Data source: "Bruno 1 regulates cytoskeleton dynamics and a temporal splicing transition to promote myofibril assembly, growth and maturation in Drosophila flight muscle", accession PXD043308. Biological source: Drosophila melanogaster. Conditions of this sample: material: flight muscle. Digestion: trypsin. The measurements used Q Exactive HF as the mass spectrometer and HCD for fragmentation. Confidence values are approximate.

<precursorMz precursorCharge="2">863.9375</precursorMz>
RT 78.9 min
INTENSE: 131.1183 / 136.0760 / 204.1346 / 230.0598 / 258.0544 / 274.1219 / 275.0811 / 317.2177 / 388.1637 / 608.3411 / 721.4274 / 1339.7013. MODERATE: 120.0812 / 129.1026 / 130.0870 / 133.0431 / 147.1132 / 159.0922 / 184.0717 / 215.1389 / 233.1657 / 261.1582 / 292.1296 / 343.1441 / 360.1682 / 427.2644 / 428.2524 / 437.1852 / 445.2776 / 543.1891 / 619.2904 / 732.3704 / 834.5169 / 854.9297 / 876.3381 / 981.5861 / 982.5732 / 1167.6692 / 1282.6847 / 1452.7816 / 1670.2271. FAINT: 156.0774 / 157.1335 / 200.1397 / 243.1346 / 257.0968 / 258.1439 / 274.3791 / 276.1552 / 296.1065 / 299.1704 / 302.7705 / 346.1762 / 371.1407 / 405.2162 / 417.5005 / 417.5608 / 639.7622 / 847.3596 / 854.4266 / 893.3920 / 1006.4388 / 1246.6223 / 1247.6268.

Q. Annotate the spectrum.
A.
| m/z | ion |
|---|---|
| 120.0812 | imm(F) |
| 129.1026 | y1-H2O+ |
| 130.0870 | y1-NH3+ |
| 133.0431 | a1+ |
| 136.0760 | imm(Y) |
| 147.1132 | y1+ |
| 159.0922 | imm(W) |
| 204.1346 | y2+ |
| 233.1657 | FL-CO internal |
| 258.0544 | b2-NH3+ |
| 261.1582 | FL internal |
| 275.0811 | b2+ |
| 292.1296 | YQ internal |
| 299.1704 | QLG internal |
| 317.2177 | y3+ |
| 360.1682 | a3+ |
| 371.1407 | b3-NH3+ |
| 388.1637 | b3+ |
| 405.2162 | LYQ internal |
| 427.2644 | y4-H2O+ |
| 428.2524 | y4-NH3+ |
| 445.2776 | y4+ |
| 543.1891 | b5-NH3+ |
| 608.3411 | y5+ |
| 721.4274 | y6+ |
| 834.5169 | y7+ |
| 854.9297 | precursor-H2O++ |
| 876.3381 | b7-NH3+ |
| 981.5861 | y8+ |
| 1006.4388 | b8+ |
| 1167.6692 | y9+ |
| 1282.6847 | y10+ |
| 1339.7013 | y11+ |
| 1452.7816 | y12+ |

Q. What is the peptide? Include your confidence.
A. C(cam)NIGDWFLLYQLGK
ID confidence: confident

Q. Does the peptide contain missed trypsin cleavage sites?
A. Zero missed sites.

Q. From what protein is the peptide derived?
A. Innexin inx2 (Inx2, Q9V427), residues 322 to 335.

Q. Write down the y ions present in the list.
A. y1, y2, y3, y4, y5, y6, y7, y8, y9, y10, y11 and y12.